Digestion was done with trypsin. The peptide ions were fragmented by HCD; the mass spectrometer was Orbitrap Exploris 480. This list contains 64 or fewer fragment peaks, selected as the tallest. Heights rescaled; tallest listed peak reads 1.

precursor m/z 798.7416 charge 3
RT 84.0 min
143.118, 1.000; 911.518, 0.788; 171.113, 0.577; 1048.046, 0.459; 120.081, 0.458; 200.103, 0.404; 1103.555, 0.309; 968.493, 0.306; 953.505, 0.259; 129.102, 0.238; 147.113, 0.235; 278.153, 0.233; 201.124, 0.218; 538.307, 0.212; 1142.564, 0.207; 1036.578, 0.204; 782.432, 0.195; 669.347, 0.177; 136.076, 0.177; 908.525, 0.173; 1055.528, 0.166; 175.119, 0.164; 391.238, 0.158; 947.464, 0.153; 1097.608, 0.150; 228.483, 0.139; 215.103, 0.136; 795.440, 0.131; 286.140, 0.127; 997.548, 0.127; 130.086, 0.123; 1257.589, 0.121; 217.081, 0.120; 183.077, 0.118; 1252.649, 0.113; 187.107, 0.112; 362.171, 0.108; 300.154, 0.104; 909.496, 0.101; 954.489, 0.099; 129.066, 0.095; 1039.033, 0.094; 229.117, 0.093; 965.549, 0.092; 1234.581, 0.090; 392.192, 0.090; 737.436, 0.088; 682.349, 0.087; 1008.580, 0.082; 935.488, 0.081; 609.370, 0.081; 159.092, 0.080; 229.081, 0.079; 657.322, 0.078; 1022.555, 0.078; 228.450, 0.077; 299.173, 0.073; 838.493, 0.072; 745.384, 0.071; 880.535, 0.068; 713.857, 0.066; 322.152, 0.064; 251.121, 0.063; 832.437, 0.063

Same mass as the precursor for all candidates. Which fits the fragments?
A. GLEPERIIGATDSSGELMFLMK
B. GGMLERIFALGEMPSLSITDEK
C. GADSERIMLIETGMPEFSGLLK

A. Matching the b and y ions to the spectrum gives 20 for A, 1 for B and 2 for C.

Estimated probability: 0.99
What each peak is: 147.113 is y1, 278.153 is y2, 391.238 is y3, 538.307 is y4, 669.347 is y5, 782.432 is y6, 968.493 is y8, 1055.528 is y9, 1142.564 is y10, 1257.589 is y11, 1048.046 is y19 2+, 171.113 is b2, 300.154 is b3, 682.349 is b6, 795.440 is b7, 908.525 is b8, 965.549 is b9, 1036.578 is b10, 1252.649 is b12, 713.857 is b14 2+, 129.102 is y1-H2O, 130.086 is y1-NH3, 1039.033 is y19-H2O 2+, 1103.555 is y20-H2O 2+, 143.118 is a2, 1008.580 is a10, 129.066 is GA internal, 217.081 is TD internal, 609.370 is PERII internal, 120.081 is imm(F)